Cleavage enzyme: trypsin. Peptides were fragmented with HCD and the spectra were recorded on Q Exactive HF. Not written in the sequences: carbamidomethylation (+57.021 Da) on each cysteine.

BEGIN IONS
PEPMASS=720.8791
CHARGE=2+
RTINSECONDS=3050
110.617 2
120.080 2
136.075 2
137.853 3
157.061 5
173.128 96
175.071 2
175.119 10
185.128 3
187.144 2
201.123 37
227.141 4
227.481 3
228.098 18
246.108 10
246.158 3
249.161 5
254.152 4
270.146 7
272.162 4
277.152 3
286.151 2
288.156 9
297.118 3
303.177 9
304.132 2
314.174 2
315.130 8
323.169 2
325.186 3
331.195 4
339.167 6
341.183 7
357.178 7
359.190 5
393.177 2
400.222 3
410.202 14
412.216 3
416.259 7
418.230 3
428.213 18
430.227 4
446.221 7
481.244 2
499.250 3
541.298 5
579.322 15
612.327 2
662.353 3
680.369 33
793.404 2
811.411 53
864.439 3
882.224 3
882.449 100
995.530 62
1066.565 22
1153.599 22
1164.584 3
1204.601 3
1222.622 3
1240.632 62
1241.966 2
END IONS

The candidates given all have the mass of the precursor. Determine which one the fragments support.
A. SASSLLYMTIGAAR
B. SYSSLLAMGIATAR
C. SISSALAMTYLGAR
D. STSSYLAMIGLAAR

Pick C, SISSALAMTYLGAR. Count the b and y ions that match: 6 for A, 2 for B, 15 for C and 2 for D.

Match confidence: 99%
Ions assigned: Y immonium at 136.075 | int SS-H2O at 157.061 | a2 at 173.128 | int SS at 175.071 | y1 at 175.119 | int AL at 185.128 | b2 at 201.123 | int SSA-H2O at 228.098 | int SSA at 246.108 | y2 at 246.158 | int YL-CO at 249.161 | b3-H2O at 270.146 | int SAL at 272.162 | int YL at 277.152 | y3-NH3 at 286.151 | b3 at 288.156 | y3 at 303.177 | int AMT at 304.132 | b4-H2O at 357.178 | int ISSA at 359.190 | y4 at 416.259 | a5 at 418.230 | b5-H2O at 428.213 | b5 at 446.221 | b6-H2O at 541.298 | y5 at 579.322 | b7-H2O at 612.327 | y6-H2O at 662.353 | y6 at 680.369 | y7-H2O at 793.404 | y7 at 811.411 | y8-H2O at 864.439 | y8 at 882.449 | y9 at 995.530 | y10 at 1066.565 | y11 at 1153.599 | y12-H2O at 1222.622 | y12 at 1240.632